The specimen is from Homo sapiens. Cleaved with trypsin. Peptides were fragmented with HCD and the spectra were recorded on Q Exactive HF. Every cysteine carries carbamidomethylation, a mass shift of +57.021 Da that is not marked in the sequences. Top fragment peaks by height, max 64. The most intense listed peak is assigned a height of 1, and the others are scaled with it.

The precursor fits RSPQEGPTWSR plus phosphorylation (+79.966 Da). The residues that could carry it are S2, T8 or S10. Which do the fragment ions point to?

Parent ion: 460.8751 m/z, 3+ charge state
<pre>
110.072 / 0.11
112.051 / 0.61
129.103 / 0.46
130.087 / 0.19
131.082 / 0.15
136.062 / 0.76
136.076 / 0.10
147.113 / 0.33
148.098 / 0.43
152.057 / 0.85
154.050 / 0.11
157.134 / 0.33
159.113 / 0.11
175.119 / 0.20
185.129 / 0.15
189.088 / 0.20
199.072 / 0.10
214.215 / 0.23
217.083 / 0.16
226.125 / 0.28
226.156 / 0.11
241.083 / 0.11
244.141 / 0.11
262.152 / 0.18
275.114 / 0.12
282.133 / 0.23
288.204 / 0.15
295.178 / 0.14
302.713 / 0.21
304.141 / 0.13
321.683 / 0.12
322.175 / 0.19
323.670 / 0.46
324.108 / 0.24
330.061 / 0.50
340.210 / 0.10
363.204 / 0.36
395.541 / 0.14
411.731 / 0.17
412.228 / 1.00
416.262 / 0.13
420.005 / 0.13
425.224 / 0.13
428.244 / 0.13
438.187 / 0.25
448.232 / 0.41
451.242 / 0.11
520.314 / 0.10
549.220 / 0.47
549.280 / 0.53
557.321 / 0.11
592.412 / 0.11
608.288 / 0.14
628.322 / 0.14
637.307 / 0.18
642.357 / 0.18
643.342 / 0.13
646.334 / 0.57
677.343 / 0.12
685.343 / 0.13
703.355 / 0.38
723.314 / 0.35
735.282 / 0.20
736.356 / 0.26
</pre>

The modification is located at S2, i.e. RS[Phospho]PQEGPTWSR. S2 fits b4 at 549.220, y4 at 549.280 and y5 at 646.334; the alternative, T8, fails to. Agreement with b4 at 549.220, y4 at 549.280 and y5 at 646.334 is found for S2 but not for S10.

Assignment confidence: 99%
Peak annotations: 175.119 (y1) | 262.152 (y2) | 448.232 (y3) | 549.280 (y4) | 646.334 (y5) | 323.670 (y5^2) | 703.355 (y6) | 324.108 (b2) | 549.220 (b4) | 275.114 (b4^2) | 735.282 (b6) | 244.141 (y2-H2O) | 628.322 (y5-H2O) | 685.343 (y6-H2O) | 451.242 (b4-H3PO4) | 226.125 (b4-H3PO4^2) | 637.307 (b6-H3PO4)